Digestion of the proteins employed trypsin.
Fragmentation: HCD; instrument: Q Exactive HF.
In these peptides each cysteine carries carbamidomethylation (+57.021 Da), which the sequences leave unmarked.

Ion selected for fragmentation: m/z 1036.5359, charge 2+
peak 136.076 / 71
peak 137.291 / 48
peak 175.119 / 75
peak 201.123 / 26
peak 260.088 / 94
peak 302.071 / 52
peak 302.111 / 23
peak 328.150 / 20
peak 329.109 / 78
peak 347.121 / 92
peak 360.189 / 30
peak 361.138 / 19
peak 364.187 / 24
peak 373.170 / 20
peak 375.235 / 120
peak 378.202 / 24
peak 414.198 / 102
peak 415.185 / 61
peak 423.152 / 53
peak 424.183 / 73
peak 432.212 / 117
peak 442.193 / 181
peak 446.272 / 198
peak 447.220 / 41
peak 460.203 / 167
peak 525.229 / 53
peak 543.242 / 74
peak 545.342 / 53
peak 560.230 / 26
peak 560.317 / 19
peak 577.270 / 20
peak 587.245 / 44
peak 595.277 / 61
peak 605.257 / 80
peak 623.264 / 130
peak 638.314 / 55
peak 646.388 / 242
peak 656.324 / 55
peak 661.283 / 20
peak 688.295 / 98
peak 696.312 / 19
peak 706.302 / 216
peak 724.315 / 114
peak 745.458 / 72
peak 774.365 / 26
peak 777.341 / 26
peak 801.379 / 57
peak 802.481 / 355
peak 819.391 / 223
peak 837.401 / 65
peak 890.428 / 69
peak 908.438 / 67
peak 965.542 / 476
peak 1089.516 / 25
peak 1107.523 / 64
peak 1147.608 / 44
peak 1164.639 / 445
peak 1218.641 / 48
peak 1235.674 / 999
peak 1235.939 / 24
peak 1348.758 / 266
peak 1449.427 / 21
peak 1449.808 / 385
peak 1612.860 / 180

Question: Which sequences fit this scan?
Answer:
1) SGDSLYTIAQAYGVTVASLR | 0.99

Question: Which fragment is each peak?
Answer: y1 at 175.119 | y3 at 375.235 | y4 at 446.272 | y5 at 545.342 | y6 at 646.388 | y7 at 745.458 | y8 at 802.481 | y9 at 965.542 | y11 at 1164.639 | y12 at 1235.674 | y13 at 1348.758 | y14 at 1449.808 | y15 at 1612.860 | b3 at 260.088 | b4 at 347.121 | b5 at 460.203 | b6 at 623.264 | b7 at 724.315 | b8 at 837.401 | b9 at 908.438 | b11 at 1107.523 | y11-NH3 at 1147.608 | y12-NH3 at 1218.641 | b4-H2O at 329.109 | b5-H2O at 442.193 | b6-H2O at 605.257 | b7-H2O at 706.302 | b8-H2O at 819.391 | b9-H2O at 890.428 | b11-H2O at 1089.516 | a5 at 432.212 | a6 at 595.277 | internal-SL at 201.123 | internal-LYT-H2O at 360.189 | internal-SLY at 364.187 | internal-GDSL at 373.170 | internal-LYT at 378.202 | immonium Y at 136.076

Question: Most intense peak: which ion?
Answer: The peak at m/z 1235.674 is the ion y12, which here means the last 12 residues (AQAYGVTVASLR), charge 1+.

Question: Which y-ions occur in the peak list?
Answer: y1, y3, y4, y5, y6, y7, y8, y9, y11, y12, y13, y14 and y15.

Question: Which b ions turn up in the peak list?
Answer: b3, b4, b5, b6, b7, b8, b9 and b11.

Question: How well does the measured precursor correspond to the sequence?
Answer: Theoretical m/z 1036.5366; mass error -0.6 ppm.